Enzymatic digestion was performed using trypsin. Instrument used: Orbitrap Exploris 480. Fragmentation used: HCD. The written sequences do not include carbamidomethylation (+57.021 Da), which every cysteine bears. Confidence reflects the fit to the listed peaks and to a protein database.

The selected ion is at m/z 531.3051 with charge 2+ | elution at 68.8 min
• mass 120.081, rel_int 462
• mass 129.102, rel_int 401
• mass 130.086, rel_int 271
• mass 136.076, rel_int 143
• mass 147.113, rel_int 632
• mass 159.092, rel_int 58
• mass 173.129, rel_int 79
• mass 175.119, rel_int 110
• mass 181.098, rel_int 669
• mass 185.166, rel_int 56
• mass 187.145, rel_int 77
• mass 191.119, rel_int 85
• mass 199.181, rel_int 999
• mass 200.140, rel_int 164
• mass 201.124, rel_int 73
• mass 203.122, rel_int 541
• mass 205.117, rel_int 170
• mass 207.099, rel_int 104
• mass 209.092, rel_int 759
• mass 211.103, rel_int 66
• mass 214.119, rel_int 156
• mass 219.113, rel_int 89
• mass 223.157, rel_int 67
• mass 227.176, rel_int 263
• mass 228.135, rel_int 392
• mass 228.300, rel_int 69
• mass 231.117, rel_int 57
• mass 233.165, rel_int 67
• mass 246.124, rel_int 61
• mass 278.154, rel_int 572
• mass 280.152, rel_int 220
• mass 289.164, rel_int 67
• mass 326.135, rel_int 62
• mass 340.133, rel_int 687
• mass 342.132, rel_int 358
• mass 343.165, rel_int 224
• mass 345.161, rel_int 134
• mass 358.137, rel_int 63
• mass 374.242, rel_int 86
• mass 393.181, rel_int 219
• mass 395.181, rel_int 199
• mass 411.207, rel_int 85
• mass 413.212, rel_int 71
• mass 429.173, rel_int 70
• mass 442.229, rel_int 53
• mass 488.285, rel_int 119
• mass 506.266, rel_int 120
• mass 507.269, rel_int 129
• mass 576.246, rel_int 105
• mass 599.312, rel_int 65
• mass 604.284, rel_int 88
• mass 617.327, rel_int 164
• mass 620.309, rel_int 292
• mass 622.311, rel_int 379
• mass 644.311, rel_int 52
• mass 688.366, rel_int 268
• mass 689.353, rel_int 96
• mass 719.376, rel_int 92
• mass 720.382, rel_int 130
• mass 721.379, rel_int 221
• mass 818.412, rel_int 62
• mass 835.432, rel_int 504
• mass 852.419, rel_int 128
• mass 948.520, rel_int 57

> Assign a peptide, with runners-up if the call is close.
LIFAENNIK
Conf.: very strong, 99%
Lower-ranked matches: none close

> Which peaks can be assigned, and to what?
{"199.181": "a2", "147.113": "y1", "835.432": "y7", "120.081": "imm. F", "129.102": "y1-H2O", "130.086": "y1-NH3", "688.366": "b6", "227.176": "b2", "617.327": "y5", "488.285": "y4", "374.242": "b3", "429.173": "internal AENN", "599.312": "y5-H2O", "358.137": "internal ENN", "818.412": "y7-NH3", "948.520": "y8"}

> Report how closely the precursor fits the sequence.
The mass error is +3.7 ppm, as the calculated m/z is 531.3031.